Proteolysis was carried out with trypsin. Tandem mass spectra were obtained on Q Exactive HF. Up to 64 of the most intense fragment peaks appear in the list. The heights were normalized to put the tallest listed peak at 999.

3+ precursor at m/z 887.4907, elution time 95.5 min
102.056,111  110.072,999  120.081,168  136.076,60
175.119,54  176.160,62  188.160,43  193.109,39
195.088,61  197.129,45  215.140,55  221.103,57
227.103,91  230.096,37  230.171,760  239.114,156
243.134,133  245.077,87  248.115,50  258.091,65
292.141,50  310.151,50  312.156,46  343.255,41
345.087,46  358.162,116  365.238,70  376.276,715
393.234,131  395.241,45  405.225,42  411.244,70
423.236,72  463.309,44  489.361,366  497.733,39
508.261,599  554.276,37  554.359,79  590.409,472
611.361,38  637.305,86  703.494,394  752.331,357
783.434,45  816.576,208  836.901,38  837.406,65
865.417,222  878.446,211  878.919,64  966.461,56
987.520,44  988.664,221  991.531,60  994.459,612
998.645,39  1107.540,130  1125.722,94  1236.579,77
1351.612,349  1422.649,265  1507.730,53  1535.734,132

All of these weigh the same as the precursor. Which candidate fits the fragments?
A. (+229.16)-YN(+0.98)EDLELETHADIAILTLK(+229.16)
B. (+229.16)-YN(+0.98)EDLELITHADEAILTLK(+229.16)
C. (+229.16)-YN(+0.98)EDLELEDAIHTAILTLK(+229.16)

The answer is C.

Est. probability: 99%
Ion assignments: 376.276 y1; 489.361 y2; 590.409 y3; 703.494 y4; 816.576 y5; 988.664 y7; 1125.722 y8; 393.234 b1; 508.261 b2; 637.305 b3; 752.331 b4; 865.417 b5; 994.459 b6; 1107.540 b7; 1236.579 b8; 1351.612 b9; 1422.649 b10; 1535.734 b11; 836.901 b12++; 554.359 y8-H2O++; 365.238 a1; 966.461 a6; 1507.730 a11; 197.129 internal LT-H2O; 215.140 internal LT; 221.103 internal HT-H2O; 239.114 internal HT; 243.134 internal LE; 245.077 internal N(+0.98)E; 292.141 internal HTA-H2O; 310.151 internal HTA; 358.162 internal EDL; 423.236 internal AIHT; 102.056 immonium E; 110.072 immonium H; 136.076 immonium Y; 230.171 intact tag; 837.406 b12++ isotope